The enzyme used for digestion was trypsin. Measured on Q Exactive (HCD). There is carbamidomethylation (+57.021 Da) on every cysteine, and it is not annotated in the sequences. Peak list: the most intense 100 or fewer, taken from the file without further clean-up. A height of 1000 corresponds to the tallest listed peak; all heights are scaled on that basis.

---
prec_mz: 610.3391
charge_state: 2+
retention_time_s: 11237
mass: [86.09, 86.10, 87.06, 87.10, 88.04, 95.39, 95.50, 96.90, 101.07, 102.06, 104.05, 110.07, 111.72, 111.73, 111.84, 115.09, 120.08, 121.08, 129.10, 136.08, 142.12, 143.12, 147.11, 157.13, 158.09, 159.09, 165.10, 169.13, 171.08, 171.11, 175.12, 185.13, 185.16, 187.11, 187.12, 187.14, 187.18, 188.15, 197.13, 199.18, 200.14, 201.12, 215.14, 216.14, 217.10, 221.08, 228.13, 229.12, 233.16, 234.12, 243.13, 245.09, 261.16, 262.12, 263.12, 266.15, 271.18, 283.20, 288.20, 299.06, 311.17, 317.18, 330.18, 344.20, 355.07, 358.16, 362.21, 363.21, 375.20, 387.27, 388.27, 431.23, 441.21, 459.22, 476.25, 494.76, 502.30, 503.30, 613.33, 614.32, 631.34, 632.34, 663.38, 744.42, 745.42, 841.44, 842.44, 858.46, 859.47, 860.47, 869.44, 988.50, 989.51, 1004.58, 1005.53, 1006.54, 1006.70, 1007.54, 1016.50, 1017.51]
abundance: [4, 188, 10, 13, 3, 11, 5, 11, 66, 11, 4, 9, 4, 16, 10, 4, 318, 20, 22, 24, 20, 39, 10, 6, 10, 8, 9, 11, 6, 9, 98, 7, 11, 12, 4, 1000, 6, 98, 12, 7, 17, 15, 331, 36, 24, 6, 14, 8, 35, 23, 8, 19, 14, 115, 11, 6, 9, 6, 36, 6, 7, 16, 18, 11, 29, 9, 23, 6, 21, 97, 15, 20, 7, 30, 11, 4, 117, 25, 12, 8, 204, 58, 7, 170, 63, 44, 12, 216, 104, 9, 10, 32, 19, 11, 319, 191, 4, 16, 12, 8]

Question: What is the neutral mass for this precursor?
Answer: A neutral mass of 1218.664 Da follows from (m/z − 1.00728) × 2.

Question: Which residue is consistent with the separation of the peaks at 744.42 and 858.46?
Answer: Peak-to-peak difference 114.04; matches asparagine (N), residue mass 114.04.

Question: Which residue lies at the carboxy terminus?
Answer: Arginine, i.e. R.

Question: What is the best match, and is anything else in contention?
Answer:
* TLFNLEDVLR (0.99)

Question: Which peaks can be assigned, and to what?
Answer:
  86.10 immonium L/I
  87.06 immonium N
  87.10 immonium L/I M+1
  88.04 immonium D
  102.06 immonium E
  120.08 immonium F
  121.08 immonium F M+1
  158.09 y1-NH3
  175.12 y1
  187.14 a2
  188.15 a2 M+1
  197.13 b2-H2O
  200.14 internal NL-CO
  215.14 b2
  216.14 b2 M+1
  228.13 internal NL
  233.16 internal LF-CO
  234.12 internal FN-CO
  243.13 internal LE
  261.16 internal LF
  262.12 internal FN
  263.12 internal FN M+1
  271.18 y2-NH3
  288.20 y2
  344.20 b3-H2O
  358.16 internal LED
  362.21 b3
  363.21 b3 M+1
  375.20 internal LFN
  387.27 y3
  388.27 y3 M+1
  459.22 b4-NH3
  476.25 b4
  494.76 y8-NH3^2
  502.30 y4
  503.30 y4 M+1
  613.33 y5-H2O
  631.34 y5
  632.34 y5 M+1
  744.42 y6
  745.42 y6 M+1
  841.44 y7-NH3
  842.44 y7-NH3 M+1
  858.46 y7
  859.47 y7 M+1
  860.47 y7 M+2
  988.50 y8-NH3
  989.51 y8-NH3 M+1
  1005.53 y8
  1006.54 y8 M+1
  1007.54 y8 M+2

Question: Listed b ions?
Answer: b2, b3 and b4.

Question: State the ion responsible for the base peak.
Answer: m/z 187.14 is identified as a2, representing the first 2 residues (TL), charge 1+, minus CO.

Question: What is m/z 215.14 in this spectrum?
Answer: m/z 215.14 = b2; the first 2 residues (TL), charge 1+.

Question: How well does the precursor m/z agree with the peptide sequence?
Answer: Referenced to the computed m/z of 610.3377, the error is +2.3 ppm.